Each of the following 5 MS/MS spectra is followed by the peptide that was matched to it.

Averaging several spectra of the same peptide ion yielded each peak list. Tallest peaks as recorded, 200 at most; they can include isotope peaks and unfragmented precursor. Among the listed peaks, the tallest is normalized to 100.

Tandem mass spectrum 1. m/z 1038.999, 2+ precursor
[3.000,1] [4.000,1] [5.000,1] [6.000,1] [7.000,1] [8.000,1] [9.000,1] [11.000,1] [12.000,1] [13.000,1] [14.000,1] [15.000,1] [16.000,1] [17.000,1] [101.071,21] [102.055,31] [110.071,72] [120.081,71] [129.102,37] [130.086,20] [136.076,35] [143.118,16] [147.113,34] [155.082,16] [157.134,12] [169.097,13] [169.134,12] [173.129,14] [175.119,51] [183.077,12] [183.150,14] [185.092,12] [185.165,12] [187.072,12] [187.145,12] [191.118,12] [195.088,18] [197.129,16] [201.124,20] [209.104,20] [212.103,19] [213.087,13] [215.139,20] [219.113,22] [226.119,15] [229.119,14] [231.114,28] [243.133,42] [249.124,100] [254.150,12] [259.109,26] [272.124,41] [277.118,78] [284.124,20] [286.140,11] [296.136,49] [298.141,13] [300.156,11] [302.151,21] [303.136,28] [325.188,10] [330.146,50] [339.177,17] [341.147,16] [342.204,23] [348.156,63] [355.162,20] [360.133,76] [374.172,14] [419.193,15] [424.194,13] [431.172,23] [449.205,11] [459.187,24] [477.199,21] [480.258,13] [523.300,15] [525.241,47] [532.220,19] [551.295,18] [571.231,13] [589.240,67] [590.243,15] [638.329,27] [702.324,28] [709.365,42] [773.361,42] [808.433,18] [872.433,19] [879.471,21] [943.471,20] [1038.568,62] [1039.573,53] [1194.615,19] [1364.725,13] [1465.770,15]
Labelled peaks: y3+ at 360.133 | y4+ at 431.172 | y5+ at 532.220 | y6+ at 589.240 | y7+ at 702.324 | y8+ at 773.361 | y9+ at 872.433 | y10+ at 943.471 | b2+ at 277.118 | b3+ at 348.156 | b4+ at 477.199 | y3-CH4SO+ at 296.136 | y6-CH4SO+ at 525.241 | y6-H2O+ at 571.231 | y7-CH4SO+ at 638.329 | y8-CH4SO+ at 709.365 | y9-CH4SO+ at 808.433 | y10-CH4SO+ at 879.471 | y13-CH4SO+ at 1194.615 | y15-CH4SO+ at 1364.725 | y16-CH4SO+ at 1465.770 | b2-H2O+ at 259.109 | b3-H2O+ at 330.146 | b4-H2O+ at 459.187 | a1+ at 102.055 | a2+ at 249.124 | a4+ at 449.205 | SL-CO internal at 173.129 | FA-CO internal at 191.118 | HG internal at 195.088 | SL internal at 201.124 | AH internal at 209.104 | FA internal at 219.113 | ID internal at 229.119 | AEA internal at 272.124 | GID internal at 286.140 | FAEA internal at 419.193 | imm H at 110.071 | imm F at 120.081 | y6+ isotope at 590.243
ID: EFAEATGIDSLAVAIGTAHGM(+15.99)
Assignment confidence: 0.98
Modified residues: oxidation on M21; Monoisotopic mass: 2075.9834 Da; Protein match: D-tagatose-1,6-bisphosphate aldolase subunit GatY (gatY, P0C8J6); Residues: 162-182; Species: Escherichia coli

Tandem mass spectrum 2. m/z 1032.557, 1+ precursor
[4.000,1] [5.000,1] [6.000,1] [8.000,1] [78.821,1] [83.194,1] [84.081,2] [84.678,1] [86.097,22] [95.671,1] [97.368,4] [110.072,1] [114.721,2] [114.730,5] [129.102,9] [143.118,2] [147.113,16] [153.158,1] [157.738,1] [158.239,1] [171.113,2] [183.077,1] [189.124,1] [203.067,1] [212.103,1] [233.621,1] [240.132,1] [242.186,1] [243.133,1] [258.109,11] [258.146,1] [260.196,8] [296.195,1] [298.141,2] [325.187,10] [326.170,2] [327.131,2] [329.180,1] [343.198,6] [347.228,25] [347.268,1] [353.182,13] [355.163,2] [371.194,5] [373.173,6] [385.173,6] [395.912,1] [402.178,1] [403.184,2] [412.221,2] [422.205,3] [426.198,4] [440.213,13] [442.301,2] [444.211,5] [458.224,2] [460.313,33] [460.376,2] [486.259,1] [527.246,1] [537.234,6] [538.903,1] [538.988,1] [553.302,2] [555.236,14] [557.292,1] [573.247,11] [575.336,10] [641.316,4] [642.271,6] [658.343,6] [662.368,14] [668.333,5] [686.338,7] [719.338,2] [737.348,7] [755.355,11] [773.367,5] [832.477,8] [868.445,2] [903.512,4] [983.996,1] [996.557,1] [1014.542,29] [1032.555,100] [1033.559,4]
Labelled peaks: y1+ at 147.113 | y2+ at 260.196 | y3+ at 347.228 | y4+ at 460.313 | y5+ at 575.336 | y6+ at 662.368 | y8+ at 832.477 | y9+ at 903.512 | b3+ at 258.109 | b4+ at 371.194 | b5+ at 458.224 | b6+ at 573.247 | b7+ at 686.338 | b8+ at 773.367 | y1-H2O+ at 129.102 | y2-H2O+ at 242.186 | y4-H2O+ at 442.301 | b5-H2O+ at 440.213 | b6-H2O+ at 555.236 | b7-H2O+ at 668.333 | b8-H2O+ at 755.355 | b9-H2O+ at 868.445 | a4+ at 343.198 | a7+ at 658.343 | parent-H2O+ at 1014.542 | parent+ at 1032.555 | GL-CO internal at 143.118 | GL internal at 171.113 | SD internal at 203.067 | GLS-H2O internal at 240.132 | GLS internal at 258.146 | AGLS internal at 329.180 | GLSD internal at 373.173 | SDLS internal at 403.184 | imm K-NH3 at 84.081 | imm L/I at 86.097 | parent+ isotope at 1033.559
ID: EAGLSDLSLK
Assignment confidence: 0.99
Modified residues: none; Monoisotopic mass: 1031.5499 Da; Protein match: Outer membrane protein W (ompW, P0A915); Residues: 141-150; Species: Escherichia coli

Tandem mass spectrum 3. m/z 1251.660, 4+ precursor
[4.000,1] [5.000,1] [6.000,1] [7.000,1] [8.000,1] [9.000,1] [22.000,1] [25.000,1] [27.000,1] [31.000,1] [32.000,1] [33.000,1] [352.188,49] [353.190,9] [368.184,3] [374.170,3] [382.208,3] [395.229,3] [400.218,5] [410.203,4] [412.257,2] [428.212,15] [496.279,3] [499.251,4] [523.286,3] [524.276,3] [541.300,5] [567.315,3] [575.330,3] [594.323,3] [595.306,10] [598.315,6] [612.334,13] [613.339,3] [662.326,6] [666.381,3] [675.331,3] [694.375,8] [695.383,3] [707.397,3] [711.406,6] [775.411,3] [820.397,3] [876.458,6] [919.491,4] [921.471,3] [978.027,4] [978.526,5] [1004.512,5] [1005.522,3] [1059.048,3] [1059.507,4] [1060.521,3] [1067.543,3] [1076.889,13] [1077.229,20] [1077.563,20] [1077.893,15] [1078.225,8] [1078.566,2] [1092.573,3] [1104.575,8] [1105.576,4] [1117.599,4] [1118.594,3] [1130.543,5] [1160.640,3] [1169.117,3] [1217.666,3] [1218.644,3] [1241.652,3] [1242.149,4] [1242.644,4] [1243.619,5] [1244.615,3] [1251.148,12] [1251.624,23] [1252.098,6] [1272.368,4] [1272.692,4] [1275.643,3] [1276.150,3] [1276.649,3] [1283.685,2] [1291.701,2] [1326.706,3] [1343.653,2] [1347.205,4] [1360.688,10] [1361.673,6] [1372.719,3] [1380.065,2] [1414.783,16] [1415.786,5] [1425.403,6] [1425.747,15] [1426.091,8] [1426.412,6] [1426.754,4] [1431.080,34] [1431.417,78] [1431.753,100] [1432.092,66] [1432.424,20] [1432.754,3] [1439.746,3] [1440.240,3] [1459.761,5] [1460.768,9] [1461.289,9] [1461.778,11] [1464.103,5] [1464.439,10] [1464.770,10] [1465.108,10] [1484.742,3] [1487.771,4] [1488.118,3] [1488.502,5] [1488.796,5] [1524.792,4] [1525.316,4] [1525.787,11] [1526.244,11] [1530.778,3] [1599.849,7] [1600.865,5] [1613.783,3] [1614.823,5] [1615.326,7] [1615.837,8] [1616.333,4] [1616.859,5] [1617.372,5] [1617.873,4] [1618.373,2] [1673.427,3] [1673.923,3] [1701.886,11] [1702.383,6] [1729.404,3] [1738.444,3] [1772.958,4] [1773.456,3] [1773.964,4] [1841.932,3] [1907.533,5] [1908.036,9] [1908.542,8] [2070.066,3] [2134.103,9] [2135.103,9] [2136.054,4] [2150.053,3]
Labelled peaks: y6+ at 575.330 | y10+ at 919.491 | y12+ at 1104.575 | y13+ at 1217.666 | y15++ at 707.397 | y16+ at 1599.849 | y21++ at 1092.573 | y28++ at 1461.289 | y29++ at 1525.316 | y33++ at 1738.444 | y39++ at 2070.066 | b4+ at 428.212 | b5+ at 541.300 | b6+ at 612.334 | b7+ at 711.406 | b18+ at 1841.932 | b29++ at 1524.792 | y26-H2O++ at 1347.205 | y33-H2O++ at 1729.404 | b4-H2O+ at 410.203 | b5-H2O+ at 523.286 | b5-NH3+ at 524.276 | b6-H2O+ at 594.323 | b6-NH3+ at 595.306 | b7-NH3+ at 694.375 | a4+ at 400.218 | NATS internal at 374.170 | ANLI internal at 412.257 | b6+ isotope at 613.339 | b7-NH3+ isotope at 695.383 | y12+ isotope at 1105.576 | y28++ isotope at 1461.778 | y16+ isotope at 1600.865
ID: EANLIAVPGC(+57.02)YPTAAQ(+0.98)LALKPLIDADLLDLN(+0.98)QWPVINATSGVSGAGRK
Assignment confidence: 0.85
Modified residues: carbamidomethylation on C10, deamidation on Q16 and deamidation on N31; Monoisotopic mass: 5002.6114 Da; Protein match: N-acetyl-gamma-glutamyl-phosphate reductase (argC, P11446); Residues: 145-192; Species: Escherichia coli

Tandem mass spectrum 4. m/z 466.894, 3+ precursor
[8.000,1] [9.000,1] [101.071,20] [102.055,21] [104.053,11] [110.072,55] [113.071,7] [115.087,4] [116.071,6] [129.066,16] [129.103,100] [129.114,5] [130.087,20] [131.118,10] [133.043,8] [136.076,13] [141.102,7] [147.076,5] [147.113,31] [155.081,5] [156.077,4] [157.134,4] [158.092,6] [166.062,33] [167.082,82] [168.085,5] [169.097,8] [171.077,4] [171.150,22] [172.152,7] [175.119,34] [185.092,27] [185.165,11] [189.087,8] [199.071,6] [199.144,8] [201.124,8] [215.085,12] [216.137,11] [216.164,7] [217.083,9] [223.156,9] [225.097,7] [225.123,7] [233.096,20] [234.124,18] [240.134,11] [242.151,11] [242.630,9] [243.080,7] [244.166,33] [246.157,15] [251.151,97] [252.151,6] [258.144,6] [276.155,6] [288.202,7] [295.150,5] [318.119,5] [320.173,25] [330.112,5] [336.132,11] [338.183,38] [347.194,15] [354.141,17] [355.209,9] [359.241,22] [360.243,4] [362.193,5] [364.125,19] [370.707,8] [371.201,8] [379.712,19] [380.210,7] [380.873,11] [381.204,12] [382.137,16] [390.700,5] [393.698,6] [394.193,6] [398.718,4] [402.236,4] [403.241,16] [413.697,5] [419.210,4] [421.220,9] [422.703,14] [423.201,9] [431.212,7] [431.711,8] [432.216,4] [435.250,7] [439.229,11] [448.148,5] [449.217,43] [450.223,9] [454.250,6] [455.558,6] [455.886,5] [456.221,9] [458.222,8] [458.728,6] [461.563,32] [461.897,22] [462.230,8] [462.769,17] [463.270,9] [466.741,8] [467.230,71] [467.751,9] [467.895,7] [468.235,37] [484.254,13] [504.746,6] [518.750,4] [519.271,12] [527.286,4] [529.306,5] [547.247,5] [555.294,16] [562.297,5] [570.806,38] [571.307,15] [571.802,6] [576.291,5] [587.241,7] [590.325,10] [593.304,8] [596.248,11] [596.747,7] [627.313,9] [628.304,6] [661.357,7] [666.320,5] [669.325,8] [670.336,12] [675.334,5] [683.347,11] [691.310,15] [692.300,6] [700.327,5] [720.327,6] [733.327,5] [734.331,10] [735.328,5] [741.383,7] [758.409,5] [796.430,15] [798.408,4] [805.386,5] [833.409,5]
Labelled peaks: y1+ at 147.113 | y2+ at 276.155 | y3+ at 347.194 | y4+ at 484.254 | y4++ at 242.630 | y5+ at 555.294 | y6+ at 683.347 | y7+ at 796.430 | y7++ at 398.718 | y8++ at 462.769 | y9++ at 527.286 | y10++ at 570.806 | y10+++ at 380.873 | b7++ at 422.703 | b8++ at 458.222 | y1-H2O+ at 129.103 | y1-NH3+ at 130.087 | y2-H2O+ at 258.144 | y6-NH3+ at 666.320 | y8-NH3++ at 454.250 | y10-NH3++ at 562.297 | b7-H2O++ at 413.697 | b8-H2O++ at 449.217 | a3+ at 318.119 | imm Q at 101.071 | imm E at 102.055 | imm M at 104.053 | imm H at 110.072 | y10+++ isotope at 381.204 | b7++ isotope at 423.201 | b8++ isotope at 458.728 | y8++ isotope at 463.270 | y10++ isotope at 571.307 | y10++ 2nd isotope at 571.802
ID: E(-18.01)M(+15.99)SEKLQAHAEK
Assignment confidence: 0.99
Modified residues: cyclisation to pyroglutamate on E1 and oxidation on M2; Monoisotopic mass: 1397.6609 Da; Protein match: Agmatinase (speB, P60651); Residues: 100-111; Species: Escherichia coli

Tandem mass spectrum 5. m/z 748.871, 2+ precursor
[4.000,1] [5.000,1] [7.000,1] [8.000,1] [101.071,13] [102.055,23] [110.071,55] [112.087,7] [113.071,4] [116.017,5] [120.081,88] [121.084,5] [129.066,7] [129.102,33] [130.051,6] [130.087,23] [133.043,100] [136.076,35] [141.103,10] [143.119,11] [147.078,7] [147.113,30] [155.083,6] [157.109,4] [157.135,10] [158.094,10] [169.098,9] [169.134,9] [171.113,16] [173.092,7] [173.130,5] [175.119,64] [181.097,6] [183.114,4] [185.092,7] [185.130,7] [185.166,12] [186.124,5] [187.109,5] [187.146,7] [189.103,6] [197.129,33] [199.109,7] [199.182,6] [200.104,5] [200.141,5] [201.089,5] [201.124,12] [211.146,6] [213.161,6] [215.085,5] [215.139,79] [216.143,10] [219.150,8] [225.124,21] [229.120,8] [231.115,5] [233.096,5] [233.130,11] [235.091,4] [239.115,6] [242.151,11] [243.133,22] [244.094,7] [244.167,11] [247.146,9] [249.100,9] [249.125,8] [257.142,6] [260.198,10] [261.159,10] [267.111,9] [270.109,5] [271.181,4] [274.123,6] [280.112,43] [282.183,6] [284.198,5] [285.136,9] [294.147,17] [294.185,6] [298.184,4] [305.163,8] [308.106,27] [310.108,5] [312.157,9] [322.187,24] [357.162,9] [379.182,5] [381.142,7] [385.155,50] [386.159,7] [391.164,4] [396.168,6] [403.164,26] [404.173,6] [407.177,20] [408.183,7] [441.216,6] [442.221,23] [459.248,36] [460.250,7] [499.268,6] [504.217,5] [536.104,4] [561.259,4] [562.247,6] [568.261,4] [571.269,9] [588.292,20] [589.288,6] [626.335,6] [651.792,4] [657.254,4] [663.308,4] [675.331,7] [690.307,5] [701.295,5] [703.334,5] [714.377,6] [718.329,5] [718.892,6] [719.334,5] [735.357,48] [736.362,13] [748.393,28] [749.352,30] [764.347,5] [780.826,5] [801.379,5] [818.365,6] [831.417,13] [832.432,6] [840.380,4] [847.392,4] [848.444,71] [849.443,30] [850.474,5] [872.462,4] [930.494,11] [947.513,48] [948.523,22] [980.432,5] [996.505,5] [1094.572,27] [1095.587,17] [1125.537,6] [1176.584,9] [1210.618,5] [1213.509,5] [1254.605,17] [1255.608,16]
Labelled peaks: y1+ at 175.119 | y2+ at 322.187 | y3+ at 459.248 | y4+ at 588.292 | y5+ at 735.357 | y6+ at 848.444 | y7+ at 947.513 | y8+ at 1094.572 | y9+ at 1254.605 | b2+ at 243.133 | b3+ at 403.164 | y1-H2O+ at 157.109 | y1-NH3+ at 158.094 | y2-NH3+ at 305.163 | y3-NH3+ at 442.221 | y4-NH3+ at 571.269 | y5-NH3+ at 718.329 | y6-NH3+ at 831.417 | y7-NH3+ at 930.494 | b2-H2O+ at 225.124 | b3-H2O+ at 385.155 | a1+ at 102.055 | a2+ at 215.139 | VL-CO internal at 185.166 | VL internal at 213.161 | FV-CO internal at 219.150 | EH-CO internal at 239.115 | FV internal at 247.146 | EH-H2O internal at 249.100 | HF-CO internal at 257.142 | LF internal at 261.159 | EH internal at 267.111 | LC(+57.02) internal at 274.123 | C(+57.02)F-CO internal at 280.112 | HF internal at 285.136 | C(+57.02)F internal at 308.106 | C(+57.02)FV internal at 407.177 | imm H at 110.071 | imm R-NH3 at 112.087 | imm F at 120.081 | imm C(cam) at 133.043 | imm F isotope at 121.084 | a2+ isotope at 216.143 | b3-H2O+ isotope at 386.159 | b3+ isotope at 404.173 | C(+57.02)FV internal isotope at 408.183 | y3+ isotope at 460.250 | y4+ isotope at 589.288 | y5-NH3+ isotope at 719.334 | y5+ isotope at 736.362 | y6-NH3+ isotope at 832.432 | y6+ isotope at 849.443 | y7+ isotope at 948.523 | y8+ isotope at 1095.587 | y9+ isotope at 1255.608
ID: ELC(+57.02)FVLFEHFR
Assignment confidence: 0.99
Modified residues: carbamidomethylation on C3; Monoisotopic mass: 1495.7282 Da; Protein match: Formate hydrogenlyase regulatory protein HycA (hycA, P0AEV4); Residues: 53-63; Species: Escherichia coli

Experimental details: The origin of the sample is Escherichia coli. The experiment used HCD for fragmentation.